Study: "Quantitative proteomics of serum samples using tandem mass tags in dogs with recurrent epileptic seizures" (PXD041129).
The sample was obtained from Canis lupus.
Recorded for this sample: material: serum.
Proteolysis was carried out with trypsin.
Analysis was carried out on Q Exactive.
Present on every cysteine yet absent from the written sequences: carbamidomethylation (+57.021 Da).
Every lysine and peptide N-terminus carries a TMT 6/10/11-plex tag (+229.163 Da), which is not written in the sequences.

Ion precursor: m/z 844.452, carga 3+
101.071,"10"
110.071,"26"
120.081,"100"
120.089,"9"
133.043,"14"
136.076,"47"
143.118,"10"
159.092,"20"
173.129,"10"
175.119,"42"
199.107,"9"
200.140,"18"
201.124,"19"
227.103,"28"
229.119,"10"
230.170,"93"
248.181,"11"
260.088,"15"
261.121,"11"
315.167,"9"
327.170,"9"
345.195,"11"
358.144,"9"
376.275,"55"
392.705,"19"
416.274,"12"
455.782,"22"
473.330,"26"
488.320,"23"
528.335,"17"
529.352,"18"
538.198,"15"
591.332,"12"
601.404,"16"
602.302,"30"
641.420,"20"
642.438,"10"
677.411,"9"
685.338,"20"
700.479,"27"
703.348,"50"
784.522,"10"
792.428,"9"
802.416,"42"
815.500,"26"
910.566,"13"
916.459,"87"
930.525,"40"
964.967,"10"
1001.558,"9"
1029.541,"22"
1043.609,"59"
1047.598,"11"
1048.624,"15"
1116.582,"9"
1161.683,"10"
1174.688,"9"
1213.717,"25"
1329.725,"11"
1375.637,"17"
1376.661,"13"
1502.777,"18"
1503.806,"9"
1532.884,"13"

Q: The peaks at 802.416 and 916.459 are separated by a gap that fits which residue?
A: Between the peaks lies a gap of 114.043, matching asparagine (N), for which the residue mass is 114.043.

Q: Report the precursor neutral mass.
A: The value is 2530.334 Da, the product of (m/z − 1.00728) and 3.

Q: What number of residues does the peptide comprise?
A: 22 residues long.

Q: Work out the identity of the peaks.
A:
175.119,y1 +R
488.320,y4 +SLI
601.404,y5 +I
700.479,y6 +V
815.500,y7 +D
930.525,y8 +D
1043.609,y9 +I
1213.717,y11 +GI
602.302,b4
703.348,b5 +T
802.416,b6 +V
916.459,b7 +N
1029.541,b8 +I
1116.582,b9 +S
685.338,b5-H2O
260.088,internal-SDG
315.167,internal-TVN
230.170,whole tag

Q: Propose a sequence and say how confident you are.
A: GEGETVNISSDGIIDDVISLIR
P(correct): 99%

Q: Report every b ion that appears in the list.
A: b4, b5, b6, b7, b8 and b9.